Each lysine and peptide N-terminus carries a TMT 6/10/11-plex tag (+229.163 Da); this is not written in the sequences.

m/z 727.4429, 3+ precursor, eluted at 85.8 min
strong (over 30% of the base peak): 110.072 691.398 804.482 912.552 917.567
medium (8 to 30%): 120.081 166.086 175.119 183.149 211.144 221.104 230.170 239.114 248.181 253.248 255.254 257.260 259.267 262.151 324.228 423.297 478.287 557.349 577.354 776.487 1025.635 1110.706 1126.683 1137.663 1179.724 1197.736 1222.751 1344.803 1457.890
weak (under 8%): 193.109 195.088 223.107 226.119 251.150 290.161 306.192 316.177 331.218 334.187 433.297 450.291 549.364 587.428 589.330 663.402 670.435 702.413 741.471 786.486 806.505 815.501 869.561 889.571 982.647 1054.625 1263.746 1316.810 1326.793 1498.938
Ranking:
1) TFVNILHTIPLIVVESR - high
PTMs: only the fixed ones
Share of listed intensity explained: 68%
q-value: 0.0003
Residues whose order the peaks leave open: V13-E15
Annotation: 110.072 = imm. H, 120.081 = imm. F, 175.119 = y1, 183.149 = IP-CO internal, 211.144 = IP internal, 221.104 = HT-H2O internal, 230.170 = whole tag, 239.114 = HT internal, 251.150 = LH internal, 262.151 = y2, 324.228 = IPL internal, 331.218 = b1, 423.297 = PLIV internal, 450.291 = a2, 478.287 = b2, 549.364 = a3, 577.354 = b3, 589.330 = y5, 663.402 = a4, 691.398 = b4, 702.413 = y6, 776.487 = a5, 804.482 = b5, 815.501 = y7, 889.571 = a6, 912.552 = y8, 917.567 = b6, 1025.635 = y9, 1054.625 = b7, 1126.683 = y10, 1137.663 = b8-H2O, 1263.746 = y11

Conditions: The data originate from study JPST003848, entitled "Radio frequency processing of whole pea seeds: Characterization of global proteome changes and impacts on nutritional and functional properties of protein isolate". The sample comes from Lathyrus oleraceus subsp. oleraceus. Conditions of this sample: material: seed protein isolate. Digestion of the proteins employed trypsin. The experiment used Q Exactive as its mass spectrometer.